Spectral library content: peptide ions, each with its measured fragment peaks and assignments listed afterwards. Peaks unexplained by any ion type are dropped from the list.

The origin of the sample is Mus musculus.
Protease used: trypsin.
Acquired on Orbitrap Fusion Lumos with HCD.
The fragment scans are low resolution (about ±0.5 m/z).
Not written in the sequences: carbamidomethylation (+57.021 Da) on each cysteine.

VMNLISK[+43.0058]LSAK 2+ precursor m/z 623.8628
129.20 24 y1-H2O+
147.23 18 y1+
203.29 55 a2+
213.31 40 b2-H2O+
231.23 37 b2+
305.44 25 y3+
345.38 69 b3+
430.39 30 a4+
440.24 19 b4-H2O+
458.25 39 b4+
571.32 19 b5+
589.47 25 y5+
676.53 100 y6+
789.49 52 y7+
Confidence: highly likely